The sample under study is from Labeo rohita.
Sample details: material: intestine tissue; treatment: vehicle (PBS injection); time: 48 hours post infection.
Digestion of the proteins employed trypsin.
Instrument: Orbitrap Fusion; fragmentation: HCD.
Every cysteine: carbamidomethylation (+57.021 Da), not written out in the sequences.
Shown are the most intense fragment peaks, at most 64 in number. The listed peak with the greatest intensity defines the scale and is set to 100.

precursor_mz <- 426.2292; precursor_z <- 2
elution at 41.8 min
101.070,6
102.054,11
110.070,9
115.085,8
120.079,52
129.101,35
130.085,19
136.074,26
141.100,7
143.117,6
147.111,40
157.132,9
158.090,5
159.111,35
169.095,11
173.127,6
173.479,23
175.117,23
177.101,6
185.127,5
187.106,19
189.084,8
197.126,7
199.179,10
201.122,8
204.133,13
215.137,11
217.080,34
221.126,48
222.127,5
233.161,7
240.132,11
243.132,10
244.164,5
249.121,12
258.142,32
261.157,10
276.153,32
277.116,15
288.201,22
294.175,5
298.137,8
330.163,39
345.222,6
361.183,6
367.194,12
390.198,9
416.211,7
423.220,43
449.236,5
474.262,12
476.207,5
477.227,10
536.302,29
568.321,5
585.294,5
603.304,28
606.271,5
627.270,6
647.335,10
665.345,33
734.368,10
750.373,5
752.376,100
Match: VSELFEK
Confidence in the match: 98%
Modifications: none
Precursor error: +0.2 ppm
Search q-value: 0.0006
Precursor neutral mass: 850.444 Da
Residues whose order the peaks leave open: none
Peak identities:
147.111 → y1
276.153 → y2
423.220 → y3
536.302 → y4
665.345 → y5
752.376 → y6
187.106 → b2
129.101 → y1-H2O
130.085 → y1-NH3
258.142 → y2-H2O
647.335 → y5-H2O
734.368 → y6-H2O
169.095 → b2-H2O
298.137 → b3-H2O
159.111 → a2
189.084 → int. SE-CO
215.137 → int. EL-CO
217.080 → int. SE
233.161 → int. LF-CO
243.132 → int. EL
249.121 → int. FE-CO
261.157 → int. LF
277.116 → int. FE
330.163 → int. SEL
390.198 → int. ELF
477.227 → int. SELF
102.054 → imm E
120.079 → imm F